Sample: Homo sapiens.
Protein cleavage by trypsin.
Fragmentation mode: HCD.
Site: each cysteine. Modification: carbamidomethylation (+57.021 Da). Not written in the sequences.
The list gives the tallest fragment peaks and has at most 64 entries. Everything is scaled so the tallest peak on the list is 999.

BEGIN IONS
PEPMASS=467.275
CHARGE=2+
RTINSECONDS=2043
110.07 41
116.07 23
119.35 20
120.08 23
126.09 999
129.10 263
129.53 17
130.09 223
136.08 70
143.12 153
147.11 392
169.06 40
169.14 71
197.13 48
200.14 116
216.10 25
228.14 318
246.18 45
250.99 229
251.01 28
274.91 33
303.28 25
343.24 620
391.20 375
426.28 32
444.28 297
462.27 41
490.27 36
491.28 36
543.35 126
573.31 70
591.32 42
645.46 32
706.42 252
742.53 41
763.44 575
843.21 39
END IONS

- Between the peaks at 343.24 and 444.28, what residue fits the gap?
  Here the gap is 101.04, a match for threonine (T) with its residue mass of 101.05.

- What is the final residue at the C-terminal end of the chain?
  K, lysine.

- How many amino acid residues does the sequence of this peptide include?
  Peptide length = 8 residues.

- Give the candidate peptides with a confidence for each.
  1. [Acetyl]-KGYVTPVK, high, 99%

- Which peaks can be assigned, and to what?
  {"y3": 343.24, "y7": 763.44, "y1": 147.11, "b3": 391.20, "b2": 228.14, "y4": 444.28, "y1-H2O": 129.10, "y6": 706.42, "y1-NH3": 130.09, "a1": 143.12, "y5": 543.35, "a2": 200.14, "int. PV-CO": 169.14, "b5-H2O": 573.31, "imm Y": 136.08, "int. PV": 197.13, "y2": 246.18, "b5": 591.32, "a4": 462.27, "b4": 490.27}

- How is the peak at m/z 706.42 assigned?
  m/z 706.42 is due to y6, that is, the last 6 residues (YVTPVK), charge 1+.

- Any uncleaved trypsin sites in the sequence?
  missed=1; after K1.

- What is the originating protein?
  Cathepsin K (CTSK, P43235), residues 124 to 131; the same sequence is also encoded elsewhere (other genes: 3).